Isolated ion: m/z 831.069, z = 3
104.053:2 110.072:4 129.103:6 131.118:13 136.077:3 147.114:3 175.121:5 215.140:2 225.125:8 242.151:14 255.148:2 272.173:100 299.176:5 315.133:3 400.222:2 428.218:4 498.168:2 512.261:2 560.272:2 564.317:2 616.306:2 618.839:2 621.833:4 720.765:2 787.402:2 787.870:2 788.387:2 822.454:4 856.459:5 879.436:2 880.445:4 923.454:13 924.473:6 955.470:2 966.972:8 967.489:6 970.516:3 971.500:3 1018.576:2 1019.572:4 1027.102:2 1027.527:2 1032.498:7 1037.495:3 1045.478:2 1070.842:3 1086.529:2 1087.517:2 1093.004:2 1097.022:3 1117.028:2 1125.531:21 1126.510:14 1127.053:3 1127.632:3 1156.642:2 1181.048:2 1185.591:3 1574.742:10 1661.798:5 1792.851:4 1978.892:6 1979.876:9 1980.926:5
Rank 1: LQGEMSPYEVDDSSPSIIRDPR, strong, 90%
Modified residues: none | Formula: C105H167N29O39S | Cleavages seen: 9 of 21 | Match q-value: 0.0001
Interpreted peaks:
immonium M	104.053
immonium Y	136.077
y1	175.121
b2-NH3	225.125
b2	242.151
y2-NH3	255.148
y2	272.173
b3	299.176
int QGE	315.133
a4	400.222
b4	428.218
y10++	564.317
y11++	621.833
y16++	923.454
y17++	966.972
y18++	1032.498
y19++	1097.022
y20-NH3++	1117.028
y20++	1125.531
y10	1127.632
y21-NH3++	1181.048

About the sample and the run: Sample source (organism): Desulfofundulus sp. TPOSR. Sample conditions: strain: TPOSR (DSM 110707); genome: GCF_011393055.1; material: cells; treatment: lactate (20 mM) as electron donor; time: mid-exponential phase. Digestion: trypsin. MS/MS on Orbitrap Exploris 480, fragmentation by HCD.